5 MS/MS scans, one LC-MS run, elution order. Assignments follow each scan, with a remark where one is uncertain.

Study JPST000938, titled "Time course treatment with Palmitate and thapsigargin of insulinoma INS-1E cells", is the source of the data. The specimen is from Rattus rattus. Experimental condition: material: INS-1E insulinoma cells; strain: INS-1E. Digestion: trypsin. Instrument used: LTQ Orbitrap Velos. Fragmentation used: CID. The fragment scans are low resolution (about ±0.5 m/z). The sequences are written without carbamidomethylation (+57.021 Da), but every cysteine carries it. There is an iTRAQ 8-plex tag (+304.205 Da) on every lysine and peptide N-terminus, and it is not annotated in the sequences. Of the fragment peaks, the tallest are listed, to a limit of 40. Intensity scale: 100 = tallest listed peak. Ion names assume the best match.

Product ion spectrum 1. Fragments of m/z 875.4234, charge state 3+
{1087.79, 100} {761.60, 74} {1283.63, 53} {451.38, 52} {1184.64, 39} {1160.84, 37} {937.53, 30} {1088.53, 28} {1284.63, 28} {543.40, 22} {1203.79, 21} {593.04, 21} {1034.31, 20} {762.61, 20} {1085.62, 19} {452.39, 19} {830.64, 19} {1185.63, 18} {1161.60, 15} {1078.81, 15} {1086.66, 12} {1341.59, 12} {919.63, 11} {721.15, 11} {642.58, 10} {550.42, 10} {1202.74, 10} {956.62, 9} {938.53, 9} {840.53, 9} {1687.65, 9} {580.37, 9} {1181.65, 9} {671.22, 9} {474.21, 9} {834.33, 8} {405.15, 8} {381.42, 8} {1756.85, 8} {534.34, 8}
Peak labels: 451.38 (y1) | 543.40 (b6(2+)) | 550.42 (y2) | 580.37 (b2) | 593.04 (b7(2+)) | 642.58 (b8(2+)) | 671.22 (y8(2+)) | 721.15 (y9(2+)) | 761.60 (y10-18(2+)) | 919.63 (y5-18) | 937.53 (y5) | 956.62 (b5) | 1085.62 (b6) | 1086.66 (b6 13C) | 1087.79 (b15(2+)) | 1181.65 (y7) | 1184.64 (b7) | 1185.63 (b7 13C) | 1283.63 (b8) | 1284.63 (b8 13C) | 1341.59 (y8) | 1687.65 (b11)
Possible peptides:
1. FQM(+15.99)TQEVVCDECP(+15.99)NVK, 0.70
2. something else, 0.30

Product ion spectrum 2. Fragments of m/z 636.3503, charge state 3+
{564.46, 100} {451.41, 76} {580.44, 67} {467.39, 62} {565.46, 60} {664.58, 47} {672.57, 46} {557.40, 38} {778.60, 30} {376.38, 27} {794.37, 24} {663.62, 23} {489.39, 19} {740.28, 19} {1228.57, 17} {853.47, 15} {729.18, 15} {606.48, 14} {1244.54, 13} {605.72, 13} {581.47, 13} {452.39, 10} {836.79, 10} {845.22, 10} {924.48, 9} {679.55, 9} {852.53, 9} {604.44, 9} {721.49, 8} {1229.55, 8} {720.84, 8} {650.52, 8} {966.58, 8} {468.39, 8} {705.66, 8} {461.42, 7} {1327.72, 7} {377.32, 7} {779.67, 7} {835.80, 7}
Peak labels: 376.38 (b1) | 377.32 (b1 13C) | 451.41 (y1) | 452.39 (y1 13C) | 461.42 (a2) | 489.39 (b2) | 564.46 (y2) | 604.44 (b3) | 663.62 (y3) | 672.57 (b9(2+)) | 705.66 (b4) | 729.18 (b10(2+)) | 778.60 (y4) | 779.67 (y4 13C) | 1244.54 (b8)
Possible peptides:
1. ALDTM(+31.99)NFDVIK, 0.85
2. something else, 0.15
Backbone bonds with an ion: 8 of 10 | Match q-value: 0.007 | Residues whose order the peaks leave open: M5-F7

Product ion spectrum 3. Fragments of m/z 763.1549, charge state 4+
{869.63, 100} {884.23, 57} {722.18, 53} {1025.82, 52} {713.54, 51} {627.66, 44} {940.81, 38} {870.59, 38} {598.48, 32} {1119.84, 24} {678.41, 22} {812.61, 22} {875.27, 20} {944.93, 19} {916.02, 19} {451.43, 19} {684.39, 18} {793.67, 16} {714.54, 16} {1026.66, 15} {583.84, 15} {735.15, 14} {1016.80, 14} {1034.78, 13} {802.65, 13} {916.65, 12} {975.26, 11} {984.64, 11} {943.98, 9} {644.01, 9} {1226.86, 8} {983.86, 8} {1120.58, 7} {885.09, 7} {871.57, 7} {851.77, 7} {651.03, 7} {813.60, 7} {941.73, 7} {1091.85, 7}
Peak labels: 451.43 (y1) | 598.48 (y2) | 644.01 (b8(2+)) | 713.54 (y3) | 714.54 (y3 13C) | 793.67 (b11-18(2+)) | 802.65 (b11(2+)) | 812.61 (y4) | 813.60 (y4 13C) | 869.63 (y5) | 870.59 (y5 13C) | 875.27 (b12-18(2+)) | 884.23 (b12(2+)) | 940.81 (b13(2+)) | 975.26 (b14-18(2+)) | 1025.82 (b15-18(2+)) | 1034.78 (b15(2+)) | 1119.84 (b17(2+)) | 1120.58 (y17-18(2+)) | 1226.86 (b19(2+))
Possible peptides:
1. LRFADDTYTESYISTIGVDFK, 0.99
Backbone bonds with an ion: 10 of 20 | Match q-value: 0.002 | Termini: one end was not made by the enzyme | Residues whose order the peaks leave open: L1-Y8, T9-S11, S14-T15

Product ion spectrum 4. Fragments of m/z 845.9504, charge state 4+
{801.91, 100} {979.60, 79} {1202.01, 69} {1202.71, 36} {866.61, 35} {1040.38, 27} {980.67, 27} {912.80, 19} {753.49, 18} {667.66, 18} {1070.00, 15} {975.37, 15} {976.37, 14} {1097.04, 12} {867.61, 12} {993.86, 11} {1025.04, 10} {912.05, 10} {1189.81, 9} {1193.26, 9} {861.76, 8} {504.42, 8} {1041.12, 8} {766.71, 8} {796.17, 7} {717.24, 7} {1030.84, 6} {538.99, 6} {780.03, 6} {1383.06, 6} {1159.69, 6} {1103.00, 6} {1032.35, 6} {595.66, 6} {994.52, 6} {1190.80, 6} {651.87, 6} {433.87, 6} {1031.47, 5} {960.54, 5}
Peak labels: 433.87 (b4(2+)) | 504.42 (y4) | 538.99 (b6(2+)) | 667.66 (y11(2+)) | 717.24 (y12(2+)) | 753.49 (b3) | 766.71 (y13(2+)) | 780.03 (b10(2+)) | 801.91 (y20(3+)) | 861.76 (b11(2+)) | 866.61 (b4) | 867.61 (b4 13C) | 912.05 (y15(2+)) | 975.37 (b13(2+)) | 979.60 (b5) | 980.67 (b5 13C) | 1025.04 (b14(2+)) | 1040.38 (y17(2+)) | 1097.04 (y18(2+)) | 1103.00 (b15(2+)) | 1159.69 (y10-18) | 1189.81 (b7) | 1190.80 (b7 13C) | 1202.01 (y20(2+)) | 1383.06 (b20(2+))
Possible peptides:
1. W(+31.99)TELLPLIQQYQVVRLDDCGLTEVR, 0.85
2. something else, 0.15
Backbone bonds with an ion: 14 of 24 | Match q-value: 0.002 | Source protein: Ribonuclease inhibitor (Rnh1, P29315) | Residues: 15-39 | Residues whose order the peaks leave open: W1-E3, L16-G20, T22-R25

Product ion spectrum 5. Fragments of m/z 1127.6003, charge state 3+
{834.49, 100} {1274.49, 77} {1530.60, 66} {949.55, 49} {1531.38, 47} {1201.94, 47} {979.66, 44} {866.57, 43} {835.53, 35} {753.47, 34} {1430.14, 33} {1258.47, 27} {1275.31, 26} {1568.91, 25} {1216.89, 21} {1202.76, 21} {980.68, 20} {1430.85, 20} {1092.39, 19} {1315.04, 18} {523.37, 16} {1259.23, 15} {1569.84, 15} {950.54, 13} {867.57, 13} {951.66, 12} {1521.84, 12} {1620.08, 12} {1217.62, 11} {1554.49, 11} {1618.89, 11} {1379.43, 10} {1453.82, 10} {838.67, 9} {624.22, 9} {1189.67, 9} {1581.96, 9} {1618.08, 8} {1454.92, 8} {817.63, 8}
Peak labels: 523.37 (b1) | 753.47 (b3) | 817.63 (y7-17) | 834.49 (y7) | 835.53 (y7 13C) | 866.57 (b4) | 867.57 (b4 13C) | 949.55 (y8) | 950.54 (y8 13C) | 979.66 (b5) | 980.68 (b5 13C) | 1189.67 (b7) | 1201.94 (y20(2+)) | 1216.89 (b17(2+)) | 1258.47 (y21(2+)) | 1274.49 (b18(2+)) | 1315.04 (y22(2+)) | 1379.43 (y23(2+)) | 1430.14 (y24(2+)) | 1554.49 (b23(2+))
Possible peptides:
1. W(+31.99)TELLPLIQQYQVVRLDDCGLTEVR, 0.40
2. something else, 0.60